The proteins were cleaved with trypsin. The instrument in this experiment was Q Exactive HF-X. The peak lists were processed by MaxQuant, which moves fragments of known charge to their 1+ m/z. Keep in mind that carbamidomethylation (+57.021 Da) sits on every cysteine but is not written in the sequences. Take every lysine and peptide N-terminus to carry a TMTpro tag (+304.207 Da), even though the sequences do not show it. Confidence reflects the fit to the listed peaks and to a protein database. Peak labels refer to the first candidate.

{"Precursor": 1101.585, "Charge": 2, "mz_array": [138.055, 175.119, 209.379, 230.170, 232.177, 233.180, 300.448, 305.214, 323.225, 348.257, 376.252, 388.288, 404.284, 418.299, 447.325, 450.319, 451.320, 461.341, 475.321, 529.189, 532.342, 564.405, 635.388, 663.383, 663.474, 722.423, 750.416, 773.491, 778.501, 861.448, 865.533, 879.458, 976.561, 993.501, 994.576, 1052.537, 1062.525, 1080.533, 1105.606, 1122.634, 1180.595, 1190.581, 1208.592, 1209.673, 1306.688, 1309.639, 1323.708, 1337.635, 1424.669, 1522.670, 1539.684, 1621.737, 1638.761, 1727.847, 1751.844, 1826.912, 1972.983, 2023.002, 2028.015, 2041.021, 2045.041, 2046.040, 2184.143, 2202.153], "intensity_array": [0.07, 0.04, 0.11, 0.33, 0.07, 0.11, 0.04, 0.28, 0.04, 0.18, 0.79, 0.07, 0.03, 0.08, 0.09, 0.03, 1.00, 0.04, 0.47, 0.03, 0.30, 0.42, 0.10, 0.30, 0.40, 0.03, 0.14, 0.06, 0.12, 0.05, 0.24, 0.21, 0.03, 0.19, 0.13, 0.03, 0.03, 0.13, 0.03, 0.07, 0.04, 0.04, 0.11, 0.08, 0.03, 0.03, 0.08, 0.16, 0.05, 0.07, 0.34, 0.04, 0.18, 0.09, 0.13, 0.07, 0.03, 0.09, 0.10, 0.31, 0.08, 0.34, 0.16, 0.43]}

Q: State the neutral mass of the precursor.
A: 2201.155 Da, the result of (m/z minus 1.00728) times 2.

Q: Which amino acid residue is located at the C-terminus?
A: Lysine [K].

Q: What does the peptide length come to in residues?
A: Its length is 15 residues.

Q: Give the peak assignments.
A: [(451.32, "y(1) +K"), (564.41, "y(2) +I"), (663.47, "y(3) +V"), (778.50, "y(4) +D"), (865.53, "y(5) +S"), (994.58, "y(6) +E"), (1122.63, "y(7) +Q"), (1209.67, "y(8) +S"), (1323.71, "y(9) +N"), (1727.85, "y(13)"), (1826.91, "y(14) +V"), (376.25, "b(1) +A"), (475.32, "b(2) +V"), (532.34, "b(3) +G"), (663.38, "b(4) +M"), (750.42, "b(5) +S"), (879.46, "b(6) +E"), (993.50, "b(7) +N"), (1080.53, "b(8) +S"), (1208.59, "b(9) +Q"), (1337.64, "b(10) +E"), (1424.67, "b(11) +S"), (1539.68, "b(12) +D"), (1638.76, "b(13) +V"), (1751.84, "b(14) +I"), (976.56, "y(6)-H2O"), (1105.61, "y(7)-NH3"), (1306.69, "y(9)-NH3"), (861.45, "b(6)-H2O"), (1062.53, "b(8)-H2O"), (1190.58, "b(9)-H2O"), (1522.67, "b(12)-NH3"), (1621.74, "b(13)-NH3"), (348.26, "a(1)"), (447.33, "a(2)"), (635.39, "a(4)"), (722.42, "a(5)"), (1052.54, "a(8)"), (1180.60, "a(9)"), (1309.64, "a(10)"), (2202.15, "precursor"), (305.21, "cleaved tag")]

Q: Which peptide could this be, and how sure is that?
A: AVGMSENSQESDVIK
Reliability: firm

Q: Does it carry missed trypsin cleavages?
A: None were missed.